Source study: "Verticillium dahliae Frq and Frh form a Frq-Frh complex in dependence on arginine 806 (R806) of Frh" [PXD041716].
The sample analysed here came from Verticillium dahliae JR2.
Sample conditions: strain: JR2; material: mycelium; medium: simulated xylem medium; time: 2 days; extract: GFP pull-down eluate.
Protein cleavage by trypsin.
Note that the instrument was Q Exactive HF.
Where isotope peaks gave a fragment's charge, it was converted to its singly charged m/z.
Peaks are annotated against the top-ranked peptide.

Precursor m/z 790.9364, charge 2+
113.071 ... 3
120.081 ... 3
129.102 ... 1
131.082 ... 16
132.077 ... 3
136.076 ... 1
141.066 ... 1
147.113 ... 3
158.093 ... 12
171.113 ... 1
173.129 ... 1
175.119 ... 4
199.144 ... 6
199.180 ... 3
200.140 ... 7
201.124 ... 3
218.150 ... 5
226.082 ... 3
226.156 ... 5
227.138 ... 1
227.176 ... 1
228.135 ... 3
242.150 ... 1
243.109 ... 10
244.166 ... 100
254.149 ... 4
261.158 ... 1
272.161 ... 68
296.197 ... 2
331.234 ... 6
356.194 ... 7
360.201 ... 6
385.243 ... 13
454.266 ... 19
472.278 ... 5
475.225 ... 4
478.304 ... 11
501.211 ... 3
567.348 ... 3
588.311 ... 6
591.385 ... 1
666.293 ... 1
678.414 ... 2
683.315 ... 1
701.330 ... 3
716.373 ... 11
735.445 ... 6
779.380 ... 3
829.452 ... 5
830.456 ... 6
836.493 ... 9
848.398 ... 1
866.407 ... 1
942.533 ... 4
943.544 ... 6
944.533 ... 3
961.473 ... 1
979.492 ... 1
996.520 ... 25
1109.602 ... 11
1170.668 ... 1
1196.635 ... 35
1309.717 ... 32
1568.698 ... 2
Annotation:
147.113,y1 +K
218.150,y2 +A
331.234,y3 +L
478.304,y4 +F
591.385,y5 +L
678.414,y6 +S
735.445,y7 +G
836.493,y8 +T
996.520,y9 +C(+57.02)
1109.602,y10 +I
1196.635,y11 +S
1309.717,y12 +L
272.161,b2 +(+57.02)-TL
385.243,b3 +L
472.278,b4 +S
129.102,y1-H2O
200.140,y2-H2O
201.124,y2-NH3
979.492,y9-NH3
254.149,b2-H2O
454.266,b4-H2O
567.348,b5-H2O
131.082,a1
244.166,a2
199.180,int LL-CO
227.176,int LL
261.158,int LF
120.081,immonium F
Hits:
1. (+57.02)-TLLSIC(+57.02)TGSLFLAK (prob. 70%)
Measured neutral mass: 1579.858 Da